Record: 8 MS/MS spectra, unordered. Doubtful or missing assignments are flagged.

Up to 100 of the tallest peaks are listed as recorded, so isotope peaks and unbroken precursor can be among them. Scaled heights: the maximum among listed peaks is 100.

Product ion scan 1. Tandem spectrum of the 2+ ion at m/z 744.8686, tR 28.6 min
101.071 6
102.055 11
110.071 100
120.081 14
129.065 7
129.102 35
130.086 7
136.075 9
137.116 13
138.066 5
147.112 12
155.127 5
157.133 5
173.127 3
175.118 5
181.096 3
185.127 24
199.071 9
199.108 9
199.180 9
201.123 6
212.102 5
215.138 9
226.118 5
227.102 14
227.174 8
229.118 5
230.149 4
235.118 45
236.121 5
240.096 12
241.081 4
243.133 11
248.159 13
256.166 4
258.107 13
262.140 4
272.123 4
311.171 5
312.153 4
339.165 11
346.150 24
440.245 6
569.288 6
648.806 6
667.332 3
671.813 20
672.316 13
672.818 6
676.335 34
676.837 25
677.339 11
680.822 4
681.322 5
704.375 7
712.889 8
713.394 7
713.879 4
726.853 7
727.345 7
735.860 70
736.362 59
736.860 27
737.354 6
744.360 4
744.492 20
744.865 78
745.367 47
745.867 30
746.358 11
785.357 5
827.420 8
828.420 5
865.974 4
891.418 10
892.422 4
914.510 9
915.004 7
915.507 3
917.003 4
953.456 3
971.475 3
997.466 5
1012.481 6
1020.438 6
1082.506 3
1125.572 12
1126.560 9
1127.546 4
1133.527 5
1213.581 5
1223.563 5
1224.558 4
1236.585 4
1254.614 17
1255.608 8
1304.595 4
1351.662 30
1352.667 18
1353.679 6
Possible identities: {"HPELNISEEGITK plus a sodium ion in place of a proton (+21.982 Da), site not determined": "very likely, 90%"}
Source protein: Nucleolar transcription factor 1 (UBTF, P17480); Position in protein: 267-279; Species: Homo sapiens
Ion assignments: [(147.112, "y1"), (248.159, "y2"), (569.288, "y5"), (785.357, "y7"), (1012.481, "y9"), (1125.572, "y10"), (1254.614, "y11"), (1351.662, "y12"), (676.335, "y12++"), (235.118, "b2"), (704.375, "b6"), (671.813, "b12++"), (129.102, "y1-H2O"), (130.086, "y1-NH3"), (230.149, "y2-H2O"), (667.332, "y12-H2O++"), (346.150, "b3-H2O"), (1223.563, "b11-H2O"), (735.860, "precursor-H2O++"), (744.865, "precursor++"), (173.127, "int(IS-CO)"), (199.108, "int(PE-CO)"), (201.123, "int(IS)"), (215.138, "int(IT)"), (227.102, "int(PE)"), (243.133, "int(EL)"), (102.055, "imm E"), (110.071, "imm H"), (236.121, "b2 M+1"), (672.316, "b12++ M+1"), (672.818, "b12++ M+2"), (676.837, "y12++ M+1"), (677.339, "y12++ M+2"), (736.362, "precursor-H2O++ M+1"), (736.860, "precursor-H2O++ M+2"), (745.367, "precursor++ M+1"), (745.867, "precursor++ M+2"), (1224.558, "b11-H2O M+1"), (1255.608, "y11 M+1"), (1352.667, "y12 M+1"), (1353.679, "y12 M+2")]

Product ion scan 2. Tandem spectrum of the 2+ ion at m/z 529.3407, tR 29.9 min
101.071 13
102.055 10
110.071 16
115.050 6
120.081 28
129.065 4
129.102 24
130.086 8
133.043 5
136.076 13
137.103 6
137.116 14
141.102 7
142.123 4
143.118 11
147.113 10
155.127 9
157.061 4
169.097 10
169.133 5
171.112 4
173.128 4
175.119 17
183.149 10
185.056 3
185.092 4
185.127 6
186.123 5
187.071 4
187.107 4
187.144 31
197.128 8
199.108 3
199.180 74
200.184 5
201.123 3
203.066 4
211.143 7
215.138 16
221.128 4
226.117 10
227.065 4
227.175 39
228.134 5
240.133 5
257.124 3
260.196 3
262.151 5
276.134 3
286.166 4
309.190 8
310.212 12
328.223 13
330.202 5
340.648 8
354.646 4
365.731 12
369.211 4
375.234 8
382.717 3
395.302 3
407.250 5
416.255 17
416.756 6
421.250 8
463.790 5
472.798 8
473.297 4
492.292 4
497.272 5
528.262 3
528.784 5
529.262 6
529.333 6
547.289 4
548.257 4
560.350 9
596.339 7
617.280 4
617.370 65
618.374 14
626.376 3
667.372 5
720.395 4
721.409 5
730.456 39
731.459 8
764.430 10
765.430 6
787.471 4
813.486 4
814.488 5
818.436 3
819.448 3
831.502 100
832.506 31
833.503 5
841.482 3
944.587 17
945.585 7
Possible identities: {"ILTLGK[+57.0215]LSR": "very likely, 90%"}
Source protein: Poly [ADP-ribose] polymerase 1 (PARP1, P09874); Position in protein: 395-403; Species: Homo sapiens; Residues the ladder does not order: none
Ion assignments: [(175.119, "y1"), (262.151, "y2"), (375.234, "y3"), (560.350, "y4"), (617.370, "y5"), (309.190, "y5++"), (730.456, "y6"), (365.731, "y6++"), (831.502, "y7"), (416.255, "y7++"), (944.587, "y8"), (472.798, "y8++"), (227.175, "b2"), (328.223, "b3"), (813.486, "y7-H2O"), (407.250, "y7-H2O++"), (463.790, "y8-H2O++"), (310.212, "b3-H2O"), (199.180, "a2"), (143.118, "int(LG-CO)"), (171.112, "int(LG)"), (173.128, "int(LS-CO)"), (187.144, "int(LT-CO)"), (197.128, "int(LT-H2O)"), (201.123, "int(LS)"), (215.138, "int(LT)"), (200.184, "a2 M+1"), (416.756, "y7++ M+1"), (473.297, "y8++ M+1"), (618.374, "y5 M+1"), (731.459, "y6 M+1"), (832.506, "y7 M+1"), (833.503, "y7 M+2"), (945.585, "y8 M+1")]

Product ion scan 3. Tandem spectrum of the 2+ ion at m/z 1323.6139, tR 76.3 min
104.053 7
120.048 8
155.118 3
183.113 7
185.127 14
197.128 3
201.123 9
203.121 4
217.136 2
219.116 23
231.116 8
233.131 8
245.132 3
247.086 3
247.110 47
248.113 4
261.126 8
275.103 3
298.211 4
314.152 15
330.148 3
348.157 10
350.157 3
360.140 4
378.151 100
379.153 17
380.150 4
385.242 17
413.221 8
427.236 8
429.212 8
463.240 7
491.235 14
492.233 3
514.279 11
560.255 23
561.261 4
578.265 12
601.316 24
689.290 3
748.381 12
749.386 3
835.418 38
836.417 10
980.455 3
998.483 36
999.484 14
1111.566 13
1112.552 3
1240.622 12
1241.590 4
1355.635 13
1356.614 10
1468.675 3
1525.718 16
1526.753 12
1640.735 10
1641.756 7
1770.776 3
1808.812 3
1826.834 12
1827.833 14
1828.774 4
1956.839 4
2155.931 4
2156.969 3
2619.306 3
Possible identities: {"M[+15.9949]VMISLEGEDGLDEIYSFSESLR[+10.0083]": "likely, 65%", "MVM[+15.9949]ISLEGEDGLDEIYSFSESLR[+10.0083]": "long shot, 30%"}
Positional isomers that this scan does not fully resolve.
Source protein: X-ray repair cross-complementing protein 5 (XRCC5, P13010); Position in protein: 210-232; Species: Homo sapiens
Ion assignments, taking the likeliest candidate: [(185.127, "y1"), (298.211, "y2"), (385.242, "y3"), (514.279, "y4"), (601.316, "y5"), (748.381, "y6"), (835.418, "y7"), (998.483, "y8"), (1111.566, "y9"), (1355.635, "y11"), (1826.834, "y16"), (247.110, "b2"), (378.151, "b3"), (491.235, "b4"), (578.265, "b5"), (1808.812, "y16-H2O"), (1241.590, "y22-NH3++"), (183.113, "b2-CH4SO"), (314.152, "b3-CH4SO"), (360.140, "b3-H2O"), (427.236, "b4-CH4SO"), (560.255, "b5-H2O"), (120.048, "a1"), (219.116, "a2"), (350.157, "a3"), (463.240, "a4"), (201.123, "int(IS)"), (203.121, "int(VM-CO)"), (217.136, "int(MI-CO)"), (231.116, "int(VM)"), (245.132, "int(MI)"), (104.053, "imm M"), (248.113, "b2 M+1"), (379.153, "b3 M+1"), (561.261, "b5-H2O M+1"), (749.386, "y6 M+1"), (836.417, "y7 M+1"), (999.484, "y8 M+1"), (1827.833, "y16 M+1")]

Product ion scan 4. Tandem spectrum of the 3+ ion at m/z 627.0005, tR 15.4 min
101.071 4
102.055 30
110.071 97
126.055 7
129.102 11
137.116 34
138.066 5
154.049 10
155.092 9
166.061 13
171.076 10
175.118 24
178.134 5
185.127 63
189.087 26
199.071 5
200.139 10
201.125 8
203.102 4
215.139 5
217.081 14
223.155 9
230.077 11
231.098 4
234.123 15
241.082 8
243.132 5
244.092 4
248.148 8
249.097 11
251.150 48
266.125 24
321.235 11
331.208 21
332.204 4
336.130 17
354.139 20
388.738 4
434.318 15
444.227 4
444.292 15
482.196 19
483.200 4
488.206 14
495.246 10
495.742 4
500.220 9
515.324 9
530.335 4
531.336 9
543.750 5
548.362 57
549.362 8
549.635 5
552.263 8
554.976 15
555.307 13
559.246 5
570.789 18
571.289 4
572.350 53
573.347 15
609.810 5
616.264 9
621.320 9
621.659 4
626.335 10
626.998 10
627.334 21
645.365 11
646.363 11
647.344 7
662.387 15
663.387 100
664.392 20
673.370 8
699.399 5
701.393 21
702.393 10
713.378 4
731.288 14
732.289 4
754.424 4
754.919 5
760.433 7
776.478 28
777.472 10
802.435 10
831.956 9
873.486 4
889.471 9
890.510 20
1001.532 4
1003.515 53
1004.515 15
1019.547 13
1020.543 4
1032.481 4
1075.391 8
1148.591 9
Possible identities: {"SEHQK[+8.0142]LEENIDNIK[+8.0142]R[+10.0083]": "near certain, 99%"}
Source protein: DNA repair protein RAD50 (RAD50, Q92878); Position in protein: 1055-1069; Species: Homo sapiens; Residues the ladder does not order: S1-E2, K5-L6
Ion assignments: [(185.127, "y1"), (321.235, "y2"), (434.318, "y3"), (548.362, "y4"), (663.387, "y5"), (776.478, "y6"), (388.738, "y6++"), (890.510, "y7"), (1019.547, "y8"), (1148.591, "y9"), (699.399, "y11++"), (831.956, "y13++"), (554.976, "y13+++"), (217.081, "b2"), (354.139, "b3"), (482.196, "b4"), (495.246, "b8++"), (552.263, "b9++"), (531.336, "y4-NH3"), (873.486, "y7-NH3"), (1001.532, "y8-H2O"), (754.424, "y12-H2O++"), (754.919, "y12-NH3++"), (199.071, "b2-H2O"), (336.130, "b3-H2O"), (713.378, "b6-H2O"), (543.750, "b9-NH3++"), (189.087, "a2"), (621.320, "precursor-NH3+++"), (626.998, "precursor+++"), (215.139, "int(LE-CO)"), (230.077, "int(DN)"), (243.132, "int(LE)"), (244.092, "int(EN)"), (266.125, "int(HQ)"), (101.071, "imm Q"), (102.055, "imm E"), (110.071, "imm H"), (483.200, "b4 M+1"), (549.362, "y4 M+1"), (555.307, "y13+++ M+1"), (621.659, "precursor-NH3+++ M+1"), (627.334, "precursor+++ M+1"), (664.392, "y5 M+1"), (1020.543, "y8 M+1")]

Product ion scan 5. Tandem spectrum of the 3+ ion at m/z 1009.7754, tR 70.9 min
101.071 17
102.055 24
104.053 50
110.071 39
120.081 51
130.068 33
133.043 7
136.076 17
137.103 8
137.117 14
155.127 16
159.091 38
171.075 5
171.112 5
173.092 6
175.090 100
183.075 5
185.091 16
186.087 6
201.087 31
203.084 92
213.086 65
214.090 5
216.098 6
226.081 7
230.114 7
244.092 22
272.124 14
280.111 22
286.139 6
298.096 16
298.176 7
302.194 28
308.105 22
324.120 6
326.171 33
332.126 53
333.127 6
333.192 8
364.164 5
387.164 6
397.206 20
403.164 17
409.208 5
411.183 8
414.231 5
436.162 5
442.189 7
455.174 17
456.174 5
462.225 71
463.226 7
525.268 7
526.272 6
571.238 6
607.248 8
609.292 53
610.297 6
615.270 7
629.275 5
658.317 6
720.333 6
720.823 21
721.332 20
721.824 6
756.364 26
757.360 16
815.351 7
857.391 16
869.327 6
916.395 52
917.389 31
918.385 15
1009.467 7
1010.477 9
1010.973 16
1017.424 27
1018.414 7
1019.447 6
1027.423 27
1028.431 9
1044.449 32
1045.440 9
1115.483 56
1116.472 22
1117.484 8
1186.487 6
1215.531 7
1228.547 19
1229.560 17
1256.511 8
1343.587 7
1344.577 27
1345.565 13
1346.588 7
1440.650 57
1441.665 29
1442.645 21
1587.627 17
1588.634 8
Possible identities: {"MAEAGFIHC[+57.0215]PTENEPDLAQC[+57.0215]FFC[+57.0215]FK[+8.0142]": "near certain, 99%"}
Source protein: Baculoviral IAP repeat-containing protein 5 (BIRC5, O15392); Position in protein: 38-62; Species: Homo sapiens; Residues the ladder does not order: M1-A2, G5-F6, P10-T11, N13-E14
Ion assignments: [(155.127, "y1"), (302.194, "y2"), (462.225, "y3"), (609.292, "y4"), (756.364, "y5"), (916.395, "y6"), (1044.449, "y7"), (1115.483, "y8"), (1228.547, "y9"), (1343.587, "y10"), (1440.650, "y11"), (720.823, "y11++"), (203.084, "b2"), (332.126, "b3"), (403.164, "b4"), (607.248, "b6"), (720.333, "b7"), (857.391, "b8"), (1017.424, "b9"), (1215.531, "b11"), (1344.577, "b12"), (1587.627, "b14"), (137.117, "y1-H2O"), (1027.423, "y7-NH3"), (175.090, "a2"), (173.092, "int(AE-CO)"), (183.075, "int(AE-H2O)"), (185.091, "int(PD-CO)"), (201.087, "int(AE)"), (213.086, "int(PD)"), (216.098, "int(EN-CO)"), (226.081, "int(EN-H2O)"), (244.092, "int(EN)"), (272.124, "int(AEA)"), (280.111, "int(C[+57.0215]F-CO)"), (298.096, "int(HC[+57.0215])"), (308.105, "int(C[+57.0215]F)"), (326.171, "int(PDL)"), (397.206, "int(PDLA)"), (436.162, "int(QC[+57.0215]F)"), (442.189, "int(PTEN)"), (455.174, "int(C[+57.0215]FF)"), (456.174, "int(NEPD)"), (525.268, "int(PDLAQ)"), (571.238, "int(PTENE)"), (101.071, "imm Q"), (102.055, "imm E"), (104.053, "imm M"), (110.071, "imm H"), (120.081, "imm F"), (133.043, "imm C(cam)"), (214.090, "int(PD) M+1"), (333.127, "b3 M+1"), (463.226, "y3 M+1"), (610.297, "y4 M+1"), (1028.431, "y7-NH3 M+1"), (1229.560, "y9 M+1"), (1441.665, "y11 M+1"), (1588.634, "b14 M+1")]

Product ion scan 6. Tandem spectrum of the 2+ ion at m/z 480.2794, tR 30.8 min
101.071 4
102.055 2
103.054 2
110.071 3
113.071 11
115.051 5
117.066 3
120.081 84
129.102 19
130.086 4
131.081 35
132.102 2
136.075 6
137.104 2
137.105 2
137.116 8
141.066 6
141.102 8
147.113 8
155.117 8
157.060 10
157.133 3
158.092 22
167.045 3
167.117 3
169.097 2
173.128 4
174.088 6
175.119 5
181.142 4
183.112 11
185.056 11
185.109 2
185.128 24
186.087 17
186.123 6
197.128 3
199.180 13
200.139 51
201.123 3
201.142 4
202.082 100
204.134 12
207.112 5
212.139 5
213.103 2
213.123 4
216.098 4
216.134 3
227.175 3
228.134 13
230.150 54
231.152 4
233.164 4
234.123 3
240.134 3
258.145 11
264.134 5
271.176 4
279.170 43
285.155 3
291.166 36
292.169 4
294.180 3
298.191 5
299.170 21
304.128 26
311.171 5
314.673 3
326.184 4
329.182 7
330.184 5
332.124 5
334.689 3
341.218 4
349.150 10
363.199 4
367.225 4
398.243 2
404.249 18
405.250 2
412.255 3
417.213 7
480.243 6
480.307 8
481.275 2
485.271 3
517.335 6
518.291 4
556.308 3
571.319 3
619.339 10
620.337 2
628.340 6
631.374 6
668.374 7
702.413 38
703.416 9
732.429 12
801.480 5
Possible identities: {"[+57.0215]-TVANLLSGK": "very likely, 85%"}
Source protein: Treacle protein (TCOF1, Q13428); Position in protein: 147-155; Species: Homo sapiens; Residues the ladder does not order: none
Ion assignments: [(147.113, "y1"), (204.134, "y2"), (291.166, "y3"), (404.249, "y4"), (517.335, "y5"), (631.374, "y6"), (702.413, "y7"), (801.480, "y8"), (258.145, "b2"), (329.182, "b3"), (556.308, "b5"), (129.102, "y1-H2O"), (130.086, "y1-NH3"), (186.123, "y2-H2O"), (240.134, "b2-H2O"), (311.171, "b3-H2O"), (131.081, "a1"), (230.150, "a2"), (285.155, "int(VAN)"), (299.170, "int(ANL)"), (341.218, "int(NLL)"), (412.255, "int(ANLL)"), (231.152, "a2 M+1"), (292.169, "y3 M+1"), (405.250, "y4 M+1"), (703.416, "y7 M+1")]

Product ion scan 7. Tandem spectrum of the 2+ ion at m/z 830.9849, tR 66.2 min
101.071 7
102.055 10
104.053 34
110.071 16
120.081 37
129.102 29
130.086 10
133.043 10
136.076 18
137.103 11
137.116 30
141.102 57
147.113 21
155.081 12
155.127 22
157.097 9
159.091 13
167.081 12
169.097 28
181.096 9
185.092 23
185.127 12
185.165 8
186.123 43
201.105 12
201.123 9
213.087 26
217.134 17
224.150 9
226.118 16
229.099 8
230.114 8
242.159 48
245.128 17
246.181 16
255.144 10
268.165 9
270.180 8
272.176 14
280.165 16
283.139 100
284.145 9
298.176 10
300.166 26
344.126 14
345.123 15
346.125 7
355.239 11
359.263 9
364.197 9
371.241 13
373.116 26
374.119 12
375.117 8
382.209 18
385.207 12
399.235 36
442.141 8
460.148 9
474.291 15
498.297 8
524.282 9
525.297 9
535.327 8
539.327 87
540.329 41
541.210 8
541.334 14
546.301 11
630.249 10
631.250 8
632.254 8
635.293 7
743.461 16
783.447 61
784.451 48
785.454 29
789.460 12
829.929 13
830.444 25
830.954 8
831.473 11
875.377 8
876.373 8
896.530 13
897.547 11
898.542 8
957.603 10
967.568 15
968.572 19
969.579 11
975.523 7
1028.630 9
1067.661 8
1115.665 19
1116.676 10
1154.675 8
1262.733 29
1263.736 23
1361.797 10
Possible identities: {"[+57.0215]-GGKVFSATLGLVDIVK": "toss-up, 50%", "GGK[+57.0215]VFSATLGLVDIVK": "long shot, 25%"}
Positional isomers that this scan does not fully resolve.
Ion assignments, taking the likeliest candidate: [(147.113, "y1"), (246.181, "y2"), (359.263, "y3"), (474.291, "y4"), (743.461, "y7"), (957.603, "y9"), (1028.630, "y10"), (1115.665, "y11"), (1262.733, "y12"), (1361.797, "y13"), (300.166, "b3"), (399.235, "b4"), (546.301, "b5"), (975.523, "b10"), (129.102, "y1-H2O"), (130.086, "y1-NH3"), (283.139, "b3-NH3"), (382.209, "b4-NH3"), (371.241, "a4"), (270.180, "int(GLV)"), (385.207, "int(GLVD)"), (120.081, "imm F"), (284.145, "b3-NH3 M+1"), (1116.676, "y11 M+1"), (1263.736, "y12 M+1")]

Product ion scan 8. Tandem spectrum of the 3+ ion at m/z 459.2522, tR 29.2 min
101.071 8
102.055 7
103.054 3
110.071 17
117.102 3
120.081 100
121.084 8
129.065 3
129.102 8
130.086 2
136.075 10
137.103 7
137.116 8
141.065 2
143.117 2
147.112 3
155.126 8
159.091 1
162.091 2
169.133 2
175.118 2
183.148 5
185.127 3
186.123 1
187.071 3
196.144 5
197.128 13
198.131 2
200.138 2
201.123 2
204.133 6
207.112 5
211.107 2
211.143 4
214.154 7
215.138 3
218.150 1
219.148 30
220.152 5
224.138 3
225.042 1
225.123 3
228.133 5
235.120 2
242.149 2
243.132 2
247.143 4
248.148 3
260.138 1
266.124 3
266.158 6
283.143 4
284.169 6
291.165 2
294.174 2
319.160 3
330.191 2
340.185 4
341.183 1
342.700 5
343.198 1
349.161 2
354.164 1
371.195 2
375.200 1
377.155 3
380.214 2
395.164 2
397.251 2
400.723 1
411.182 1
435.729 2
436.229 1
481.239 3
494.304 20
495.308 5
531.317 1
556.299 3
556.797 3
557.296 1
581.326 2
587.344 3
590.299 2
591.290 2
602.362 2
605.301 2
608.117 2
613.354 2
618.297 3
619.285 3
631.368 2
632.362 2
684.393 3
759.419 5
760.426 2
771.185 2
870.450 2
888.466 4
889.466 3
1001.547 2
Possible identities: {"FVQLEGAHPLEK[+8.0142]": "near certain, 99%"}
Source protein: Nucleolar complex protein 4 homolog (NOC4L, Q9BVI4); Position in protein: 125-136; Species: Homo sapiens; Residues the ladder does not order: F1-V2, G6-A7
Ion assignments: [(155.126, "y1"), (284.169, "y2"), (397.251, "y3"), (494.304, "y4"), (631.368, "y5"), (759.419, "y7"), (380.214, "y7++"), (888.466, "y8"), (1001.547, "y9"), (247.143, "b2"), (375.200, "b3"), (137.116, "y1-H2O"), (266.158, "y2-H2O"), (613.354, "y5-H2O"), (684.393, "y6-H2O"), (342.700, "y6-H2O++"), (870.450, "y8-H2O"), (435.729, "y8-H2O++"), (556.299, "y10-H2O++"), (556.797, "y10-NH3++"), (219.148, "a2"), (129.065, "int(GA)"), (183.148, "int(PL-CO)"), (187.071, "int(EG)"), (200.138, "int(VQ-CO)"), (211.143, "int(PL)"), (214.154, "int(QL-CO)"), (215.138, "int(LE-CO)"), (225.123, "int(LE-H2O)"), (228.133, "int(VQ)"), (235.120, "int(HP)"), (242.149, "int(QL)"), (243.132, "int(LE)"), (266.124, "int(GAH)"), (340.185, "int(PLE)"), (395.164, "int(EGAH)"), (101.071, "imm Q"), (102.055, "imm E"), (110.071, "imm H"), (120.081, "imm F"), (121.084, "imm F M+1"), (220.152, "a2 M+1"), (436.229, "y8-H2O++ M+1"), (495.308, "y4 M+1"), (557.296, "y10-NH3++ M+1"), (760.426, "y7 M+1"), (889.466, "y8 M+1")]

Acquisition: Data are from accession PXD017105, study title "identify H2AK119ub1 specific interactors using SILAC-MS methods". The analysed material came from Homo sapiens. Sample conditions: strain: HEK293T; material: nuclear extract pull-down; extract: mononucleosome pull-down, in-gel digest; bait: H2AK119ub1 mononucleosome and unmodified H2A mononucleosome mixed. Proteins were subjected to digestion with trypsin. Fragment spectra were generated by HCD and measured on Q Exactive.